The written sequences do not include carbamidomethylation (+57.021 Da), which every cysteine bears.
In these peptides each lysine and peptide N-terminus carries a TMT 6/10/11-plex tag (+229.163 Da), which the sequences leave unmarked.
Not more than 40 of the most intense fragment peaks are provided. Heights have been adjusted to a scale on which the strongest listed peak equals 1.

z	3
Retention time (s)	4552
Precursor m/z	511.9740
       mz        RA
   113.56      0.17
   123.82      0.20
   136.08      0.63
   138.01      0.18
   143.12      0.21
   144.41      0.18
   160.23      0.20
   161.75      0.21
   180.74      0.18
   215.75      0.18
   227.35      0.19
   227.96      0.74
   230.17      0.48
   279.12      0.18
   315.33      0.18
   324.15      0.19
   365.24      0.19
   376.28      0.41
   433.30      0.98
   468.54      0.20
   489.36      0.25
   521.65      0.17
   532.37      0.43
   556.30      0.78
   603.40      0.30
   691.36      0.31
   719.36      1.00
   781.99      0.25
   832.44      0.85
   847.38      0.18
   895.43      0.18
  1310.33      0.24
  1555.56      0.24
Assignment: YYYLVAVGK
Reliability: 99%
Modified residues: only the fixed ones | Calculated monoisotopic mass: 1532.9008 Da | Mass error: -0.4 ppm | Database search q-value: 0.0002 | Species: Drosophila melanogaster | Measured neutral mass: 1532.900 Da | Order not fixed by the main ion series: Y1-Y2
Peak labels: imm(Y) = 136.08 | intact tag = 230.17 | a1 = 365.24 | y1 = 376.28 | y2 = 433.30 | y3 = 532.37 | b2 = 556.30 | y4 = 603.40 | a3 = 691.36 | b3 = 719.36 | b4 = 832.44

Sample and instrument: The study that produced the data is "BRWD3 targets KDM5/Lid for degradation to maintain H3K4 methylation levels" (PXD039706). Organism: Drosophila melanogaster. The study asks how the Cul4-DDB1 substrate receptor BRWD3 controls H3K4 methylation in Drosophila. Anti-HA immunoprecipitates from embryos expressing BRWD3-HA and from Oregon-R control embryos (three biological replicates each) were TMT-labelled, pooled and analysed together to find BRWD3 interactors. Experimental condition: material: embryos; time: 18-24 h after egg laying; extract: anti-HA immunoprecipitation; mixed conditions: BRWD3-HA IP and Oregon-R control IP, 3 replicates each. The proteins had been digested by trypsin. Run on Orbitrap Fusion, fragmented with HCD.